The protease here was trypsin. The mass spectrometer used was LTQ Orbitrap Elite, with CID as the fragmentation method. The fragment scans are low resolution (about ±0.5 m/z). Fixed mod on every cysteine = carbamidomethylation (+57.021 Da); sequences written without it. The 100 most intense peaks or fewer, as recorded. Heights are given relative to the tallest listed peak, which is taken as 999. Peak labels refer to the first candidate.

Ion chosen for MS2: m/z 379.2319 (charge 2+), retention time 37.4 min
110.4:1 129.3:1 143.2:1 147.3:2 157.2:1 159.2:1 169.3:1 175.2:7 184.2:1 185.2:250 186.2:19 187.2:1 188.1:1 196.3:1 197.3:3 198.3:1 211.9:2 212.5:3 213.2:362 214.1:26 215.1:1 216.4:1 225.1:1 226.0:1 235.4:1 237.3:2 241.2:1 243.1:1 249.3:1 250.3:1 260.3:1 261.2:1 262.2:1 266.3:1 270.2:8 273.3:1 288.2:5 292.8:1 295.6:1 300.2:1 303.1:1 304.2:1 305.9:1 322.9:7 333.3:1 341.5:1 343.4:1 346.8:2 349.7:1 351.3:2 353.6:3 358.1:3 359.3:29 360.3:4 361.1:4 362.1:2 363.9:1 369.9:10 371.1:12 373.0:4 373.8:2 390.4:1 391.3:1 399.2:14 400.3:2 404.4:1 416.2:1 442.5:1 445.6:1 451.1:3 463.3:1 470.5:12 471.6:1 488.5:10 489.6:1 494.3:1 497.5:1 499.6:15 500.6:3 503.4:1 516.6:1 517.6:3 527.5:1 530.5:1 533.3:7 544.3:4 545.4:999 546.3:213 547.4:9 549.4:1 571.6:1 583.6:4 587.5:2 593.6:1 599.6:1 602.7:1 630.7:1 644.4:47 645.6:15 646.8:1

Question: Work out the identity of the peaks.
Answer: 359.3 (y3); 545.4 (y5); 644.4 (y6); 213.2 (b2); 185.2 (a2); 360.3 (y3 iso1); 546.3 (y5 iso1); 645.6 (y6 iso1)

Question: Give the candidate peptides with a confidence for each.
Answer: IVGEALR, probability 99%

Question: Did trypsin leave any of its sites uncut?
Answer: Zero missed sites.

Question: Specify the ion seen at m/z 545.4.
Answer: What appears at m/z 545.4 is y5, namely the last 5 residues (GEALR), charge 1+.